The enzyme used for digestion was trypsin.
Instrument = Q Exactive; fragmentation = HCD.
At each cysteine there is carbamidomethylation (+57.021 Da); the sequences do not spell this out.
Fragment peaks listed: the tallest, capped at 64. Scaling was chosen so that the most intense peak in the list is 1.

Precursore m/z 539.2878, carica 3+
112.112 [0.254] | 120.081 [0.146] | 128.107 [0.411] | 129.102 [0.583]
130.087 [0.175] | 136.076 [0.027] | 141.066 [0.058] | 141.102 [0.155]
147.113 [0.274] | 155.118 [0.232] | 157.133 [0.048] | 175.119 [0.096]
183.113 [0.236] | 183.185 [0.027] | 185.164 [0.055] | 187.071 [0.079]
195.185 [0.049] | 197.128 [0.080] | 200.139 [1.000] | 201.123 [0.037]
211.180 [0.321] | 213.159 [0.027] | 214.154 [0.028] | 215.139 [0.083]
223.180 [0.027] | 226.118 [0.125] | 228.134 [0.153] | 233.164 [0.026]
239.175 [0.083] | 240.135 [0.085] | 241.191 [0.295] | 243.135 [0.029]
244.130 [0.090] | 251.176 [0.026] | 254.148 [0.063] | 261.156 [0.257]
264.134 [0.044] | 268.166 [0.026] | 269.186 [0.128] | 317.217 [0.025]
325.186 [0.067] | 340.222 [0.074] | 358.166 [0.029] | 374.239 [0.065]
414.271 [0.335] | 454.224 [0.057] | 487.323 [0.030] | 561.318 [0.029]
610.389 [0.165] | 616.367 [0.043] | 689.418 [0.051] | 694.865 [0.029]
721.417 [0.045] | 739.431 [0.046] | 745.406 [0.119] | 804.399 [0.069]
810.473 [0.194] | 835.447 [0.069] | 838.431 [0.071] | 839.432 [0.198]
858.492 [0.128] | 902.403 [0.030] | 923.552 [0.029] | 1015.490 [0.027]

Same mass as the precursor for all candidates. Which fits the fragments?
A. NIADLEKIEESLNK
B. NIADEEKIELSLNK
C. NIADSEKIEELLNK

C
Matched b and y ions stand at 5 for A, 5 for B and 9 for C.

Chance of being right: 0.99
Peak identities: 129.102 -> y1-18 | 130.087 -> y1-17 | 147.113 -> y1 | 200.139 -> a2 | 228.134 -> b2 | 244.130 -> y2-17 | 261.156 -> y2 | 374.239 -> y3 | 487.323 -> y4 | 616.367 -> y5 | 694.865 -> y12^2+ | 745.406 -> y6 | 858.492 -> y7